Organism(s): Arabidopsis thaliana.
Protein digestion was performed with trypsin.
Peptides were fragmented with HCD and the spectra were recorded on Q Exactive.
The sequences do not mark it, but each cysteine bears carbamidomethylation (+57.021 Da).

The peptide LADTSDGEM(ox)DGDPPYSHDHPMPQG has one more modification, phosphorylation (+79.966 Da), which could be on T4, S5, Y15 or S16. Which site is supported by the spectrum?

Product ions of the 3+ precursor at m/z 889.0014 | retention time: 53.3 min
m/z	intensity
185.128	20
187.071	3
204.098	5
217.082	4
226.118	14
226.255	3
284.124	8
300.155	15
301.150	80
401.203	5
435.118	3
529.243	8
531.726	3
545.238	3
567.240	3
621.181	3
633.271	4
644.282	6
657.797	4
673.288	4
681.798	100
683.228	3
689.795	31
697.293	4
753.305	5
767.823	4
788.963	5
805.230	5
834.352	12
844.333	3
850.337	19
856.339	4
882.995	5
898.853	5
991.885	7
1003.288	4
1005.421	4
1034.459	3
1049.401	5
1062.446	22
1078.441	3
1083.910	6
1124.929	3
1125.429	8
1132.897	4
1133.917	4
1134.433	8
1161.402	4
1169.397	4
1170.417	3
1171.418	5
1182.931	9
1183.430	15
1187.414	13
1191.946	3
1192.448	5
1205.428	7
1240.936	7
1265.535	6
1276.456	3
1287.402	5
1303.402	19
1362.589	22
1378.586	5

Checked against b4 at 401.203 and y20^2 at 1132.897: S5 fits, no fit for T4. Localization to S5 is in line with y12^2 at 681.798, b12 at 1303.402 and y12 at 1362.589; localization to Y15 is not. It is S5, and not S16, that fits y12^2 at 681.798, b12 at 1303.402 and y12 at 1362.589. The site turns out to be S5: LADTS(ph)DGEM(ox)DGDPPYSHDHPMPQG.

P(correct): 99%
Fragment matches: 681.80 -> y12^2, 301.15 -> y3, 1362.59 -> y12, 185.13 -> b2, 1303.40 -> b12, 1183.43 -> y21^2, 300.16 -> b3, 226.12 -> PQ internal, 1182.93 -> b21^2, 1134.43 -> y21-H3PO4^2, 284.12 -> y3-NH3, 529.24 -> y5, 991.89 -> y18^2, 1240.94 -> y22^2, 1205.43 -> b12-H3PO4, 1265.54 -> y11, 1083.91 -> y20-H3PO4^2, 898.85 -> y16^2, 883.00 -> parent-H2O^3, 1192.45 -> y22-H3PO4^2 13C, 401.20 -> b4, 204.10 -> y2, 1049.40 -> y19^2, 856.34 -> parent-H3PO4^3, 697.29 -> PPYSHD internal, 217.08 -> DT internal, 1132.90 -> y20^2, 633.27 -> y11^2, 673.29 -> y12-NH3^2, 767.82 -> y14^2, 1005.42 -> y9, 683.23 -> b6, 1191.95 -> y22-H3PO4^2, 187.07 -> y2-NH3, 1276.46 -> y23^2, 435.12 -> M(ox)DGD internal